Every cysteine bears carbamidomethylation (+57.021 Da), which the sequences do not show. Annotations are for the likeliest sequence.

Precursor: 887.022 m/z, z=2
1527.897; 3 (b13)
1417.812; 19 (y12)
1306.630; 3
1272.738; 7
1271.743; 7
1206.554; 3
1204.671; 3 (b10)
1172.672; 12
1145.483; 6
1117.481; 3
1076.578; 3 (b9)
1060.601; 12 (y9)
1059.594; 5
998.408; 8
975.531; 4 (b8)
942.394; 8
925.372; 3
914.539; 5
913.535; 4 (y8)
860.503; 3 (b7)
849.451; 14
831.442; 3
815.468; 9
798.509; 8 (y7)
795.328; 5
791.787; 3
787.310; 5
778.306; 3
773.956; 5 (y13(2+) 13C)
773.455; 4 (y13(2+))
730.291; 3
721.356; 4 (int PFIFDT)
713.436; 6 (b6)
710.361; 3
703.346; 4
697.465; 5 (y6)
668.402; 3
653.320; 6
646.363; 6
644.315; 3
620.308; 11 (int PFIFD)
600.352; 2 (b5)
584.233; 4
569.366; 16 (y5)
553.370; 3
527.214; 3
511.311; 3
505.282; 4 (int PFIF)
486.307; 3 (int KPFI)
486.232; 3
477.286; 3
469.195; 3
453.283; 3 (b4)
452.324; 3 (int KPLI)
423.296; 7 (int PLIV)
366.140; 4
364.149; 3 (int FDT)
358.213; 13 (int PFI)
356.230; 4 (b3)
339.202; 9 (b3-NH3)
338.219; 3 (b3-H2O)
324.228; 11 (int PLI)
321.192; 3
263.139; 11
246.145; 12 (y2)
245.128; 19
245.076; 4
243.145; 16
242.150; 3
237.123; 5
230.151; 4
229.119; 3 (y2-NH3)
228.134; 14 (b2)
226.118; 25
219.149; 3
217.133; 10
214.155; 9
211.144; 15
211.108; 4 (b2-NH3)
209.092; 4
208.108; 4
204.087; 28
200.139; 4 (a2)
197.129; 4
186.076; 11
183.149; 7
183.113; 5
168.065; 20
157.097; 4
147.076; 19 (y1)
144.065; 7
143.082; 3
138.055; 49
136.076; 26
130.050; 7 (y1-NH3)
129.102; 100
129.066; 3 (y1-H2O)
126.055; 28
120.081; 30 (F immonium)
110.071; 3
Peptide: LNKPFIFDTKPLIVQ
Match confidence: almost certain, 99%
Modifications: none
Formula: C86H137N19O21
Protein's organism: Bos taurus
Observed mass: 1772.029 Da
Residues the ladder does not order: L1-N2, P11-I13

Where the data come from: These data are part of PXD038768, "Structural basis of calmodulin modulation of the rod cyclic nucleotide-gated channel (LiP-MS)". Species sampled: Bos taurus. Sample details: material: rod outer segment membranes. Protease: trypsin. MS2 spectra: HCD, acquired on Orbitrap Exploris 480.